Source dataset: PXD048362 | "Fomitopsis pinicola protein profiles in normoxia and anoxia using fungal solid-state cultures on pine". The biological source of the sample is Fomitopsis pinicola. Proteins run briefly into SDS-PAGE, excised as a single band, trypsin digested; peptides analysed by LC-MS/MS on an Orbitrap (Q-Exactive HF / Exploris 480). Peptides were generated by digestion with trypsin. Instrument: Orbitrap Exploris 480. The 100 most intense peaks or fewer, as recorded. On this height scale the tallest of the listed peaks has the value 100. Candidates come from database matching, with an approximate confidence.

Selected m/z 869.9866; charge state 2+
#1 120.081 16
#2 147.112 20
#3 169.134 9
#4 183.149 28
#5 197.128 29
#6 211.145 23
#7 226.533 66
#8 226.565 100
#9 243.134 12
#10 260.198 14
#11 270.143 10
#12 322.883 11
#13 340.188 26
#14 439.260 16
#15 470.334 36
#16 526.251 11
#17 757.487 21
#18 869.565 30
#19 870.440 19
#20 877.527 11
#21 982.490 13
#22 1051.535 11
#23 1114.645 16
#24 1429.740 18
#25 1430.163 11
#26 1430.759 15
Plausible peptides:
1. VPIEWEEVSVTPILK: confident, 99%
Modified residues: none | Monoisotopic mass: 1737.9553 Da | Precursor mass error: +1.9 ppm | Bonds covered: 8 of 14 | Observed mass: 1737.959 Da | Order taken from the database: V1-P2, E6-V8, S9-T11, P12-I13
Fragment assignments: y1 147.112; a2 169.134; b2 197.128; y2 260.198; int PIE 340.188; b4 439.260; y4 470.334; y7 757.487; b8 982.490; y10 1114.645; y12 1429.740